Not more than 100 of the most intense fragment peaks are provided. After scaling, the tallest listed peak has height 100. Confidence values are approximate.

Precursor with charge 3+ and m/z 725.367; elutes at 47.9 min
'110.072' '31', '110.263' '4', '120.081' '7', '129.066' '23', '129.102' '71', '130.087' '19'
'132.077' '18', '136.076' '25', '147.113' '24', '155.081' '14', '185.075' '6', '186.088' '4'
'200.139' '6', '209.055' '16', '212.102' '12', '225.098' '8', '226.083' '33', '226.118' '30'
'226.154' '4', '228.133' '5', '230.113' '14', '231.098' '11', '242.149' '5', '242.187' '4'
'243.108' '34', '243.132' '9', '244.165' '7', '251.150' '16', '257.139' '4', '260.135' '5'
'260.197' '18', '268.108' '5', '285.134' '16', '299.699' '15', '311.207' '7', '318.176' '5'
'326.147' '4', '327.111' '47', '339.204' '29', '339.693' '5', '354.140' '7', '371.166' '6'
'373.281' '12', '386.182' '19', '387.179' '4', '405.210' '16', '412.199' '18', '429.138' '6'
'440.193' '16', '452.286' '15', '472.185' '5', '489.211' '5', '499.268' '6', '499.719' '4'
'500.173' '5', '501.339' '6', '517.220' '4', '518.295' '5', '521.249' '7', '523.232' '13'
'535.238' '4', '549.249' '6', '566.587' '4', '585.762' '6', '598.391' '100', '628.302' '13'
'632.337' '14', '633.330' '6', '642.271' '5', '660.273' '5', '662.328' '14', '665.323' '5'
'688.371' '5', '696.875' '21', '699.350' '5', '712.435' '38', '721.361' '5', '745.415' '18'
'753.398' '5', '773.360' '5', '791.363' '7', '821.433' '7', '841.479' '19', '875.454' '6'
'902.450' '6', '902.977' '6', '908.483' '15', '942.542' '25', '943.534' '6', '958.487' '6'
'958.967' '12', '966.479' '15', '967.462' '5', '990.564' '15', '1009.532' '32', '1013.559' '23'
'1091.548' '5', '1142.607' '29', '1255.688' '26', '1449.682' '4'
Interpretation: GANQYTFHLEATENPGALIK (confidence 0.99)
PTMs: none
Monoisotopic mass: 2173.0804 Da
Share of listed intensity explained: 59%
Protein's organism: Homo sapiens
Precursor neutral mass: 2173.079 Da
Peak identities: 110.072 = Imm-H | 120.081 = Imm-F | 129.066 = b2 | 129.102 = y1-18 | 130.087 = y1-17 | 136.076 = Imm-Y | 147.113 = y1 | 155.081 = internal PG | 186.088 = internal AN | 212.102 = internal NP | 225.098 = b3-18 | 226.083 = b3-17 | 226.118 = internal PGA | 231.098 = internal TE | 242.149 = internal GAL | 242.187 = y2-18 | 243.108 = b3 | 243.132 = internal LE | 251.150 = internal HL | 257.139 = internal FH-28 | 260.197 = y2 | 285.134 = internal FH | 299.699 = y6^2 | 339.204 = internal PGAL | 354.140 = b4-17 | 371.166 = b4 | 373.281 = y3 | 386.182 = internal TFH | 452.286 = internal PGALI | 499.268 = internal TFHL | 501.339 = y5 | 549.249 = internal YTFH | 598.391 = y6 | 696.875 = y13^2 | 712.435 = y7 | 841.479 = y8 | 1013.559 = y10 | 1142.607 = y11 | 1255.688 = y12

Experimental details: Sample source (organism): Homo sapiens. Frag. method: HCD.